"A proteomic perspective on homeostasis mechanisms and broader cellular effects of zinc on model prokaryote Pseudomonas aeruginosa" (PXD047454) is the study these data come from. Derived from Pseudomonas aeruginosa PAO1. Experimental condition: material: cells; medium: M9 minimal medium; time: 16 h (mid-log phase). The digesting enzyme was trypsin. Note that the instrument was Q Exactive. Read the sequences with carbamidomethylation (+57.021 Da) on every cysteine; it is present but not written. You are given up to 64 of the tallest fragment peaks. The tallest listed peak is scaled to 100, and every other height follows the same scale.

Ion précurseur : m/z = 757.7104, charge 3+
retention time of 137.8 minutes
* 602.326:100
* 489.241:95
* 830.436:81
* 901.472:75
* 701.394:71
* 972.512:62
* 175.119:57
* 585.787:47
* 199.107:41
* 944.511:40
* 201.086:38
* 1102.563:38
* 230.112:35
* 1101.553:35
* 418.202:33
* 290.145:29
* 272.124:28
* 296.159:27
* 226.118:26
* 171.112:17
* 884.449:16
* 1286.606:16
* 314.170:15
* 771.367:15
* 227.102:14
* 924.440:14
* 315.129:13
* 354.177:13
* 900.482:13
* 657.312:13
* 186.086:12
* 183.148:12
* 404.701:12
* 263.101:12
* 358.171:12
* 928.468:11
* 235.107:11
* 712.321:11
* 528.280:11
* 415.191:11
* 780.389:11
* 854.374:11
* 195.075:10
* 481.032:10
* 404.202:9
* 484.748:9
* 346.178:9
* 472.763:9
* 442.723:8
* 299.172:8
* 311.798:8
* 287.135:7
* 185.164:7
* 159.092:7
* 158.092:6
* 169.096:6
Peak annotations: y1+ (175.12); y2+ (290.15); y3+ (418.20); y4+ (489.24); y5+ (602.33); y6+ (701.39); y7+ (830.44); y8+ (901.47); y9+ (972.51); y10+ (1101.55); b2+ (230.11); b3+ (358.17); b4+ (415.19); b5+ (528.28); b6+ (657.31); b7+ (771.37); b8+ (884.45); y1-NH3+ (158.09); y8-NH3++ (442.72); internal GI (171.11); internal QG (186.09); internal AE (201.09); internal AEA (272.12); internal TNA (287.14); internal QGI (299.17); internal NAE (315.13); y10+ M+1 (1102.56)
Peptide candidates: {"TQQGIENLTNAEAAEVIAQDR": 0.99}
Mods: none; Theoretical neutral mass: 2270.1139 Da; Mass error: -2.0 ppm; Matched intensity: 68%; Backbone bonds with an ion: 17 of 20; From protein: Catalase A (katA, O52762); Position in protein: 218-238; Organism: Pseudomonas aeruginosa; Precursor neutral mass: 2270.109 Da